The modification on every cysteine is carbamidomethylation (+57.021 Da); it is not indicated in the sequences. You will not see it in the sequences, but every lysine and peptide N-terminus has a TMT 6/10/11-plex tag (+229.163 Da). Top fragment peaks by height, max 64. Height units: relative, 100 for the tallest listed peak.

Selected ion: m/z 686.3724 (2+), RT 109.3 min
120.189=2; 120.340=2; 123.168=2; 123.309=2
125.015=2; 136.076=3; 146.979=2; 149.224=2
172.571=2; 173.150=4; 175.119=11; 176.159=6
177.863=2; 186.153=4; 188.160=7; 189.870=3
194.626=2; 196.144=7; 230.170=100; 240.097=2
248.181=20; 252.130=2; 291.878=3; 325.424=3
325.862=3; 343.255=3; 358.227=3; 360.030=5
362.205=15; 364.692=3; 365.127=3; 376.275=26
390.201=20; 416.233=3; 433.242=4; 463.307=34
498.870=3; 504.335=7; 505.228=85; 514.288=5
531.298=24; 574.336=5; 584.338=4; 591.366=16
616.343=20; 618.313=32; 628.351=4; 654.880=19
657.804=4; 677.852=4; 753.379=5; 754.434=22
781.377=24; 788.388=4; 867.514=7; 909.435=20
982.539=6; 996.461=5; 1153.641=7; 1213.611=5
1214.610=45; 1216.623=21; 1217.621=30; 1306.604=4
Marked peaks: 376.275 -> y1, 463.307 -> y2, 591.366 -> y3, 754.434 -> y4, 867.514 -> y5, 982.539 -> y6, 390.201 -> b1, 505.228 -> b2, 618.313 -> b3, 781.377 -> b4, 909.435 -> b5, 996.461 -> b6, 574.336 -> y3-NH3, 362.205 -> a1, 753.379 -> a4, 677.852 -> precursor-NH3++, 136.076 -> Imm-Y, 230.170 -> whole tag
Assignment: CDIYQSK
Conf.: 99%
Matched intensity: 57% | Bond coverage: 6 of 6 | Species: Homo sapiens | Residues the ladder does not order: none

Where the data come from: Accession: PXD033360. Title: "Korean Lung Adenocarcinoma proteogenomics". The sample is from Homo sapiens. The protein sample was treated with trypsin for digestion. The spectra come from Q Exactive, and fragmentation was by HCD.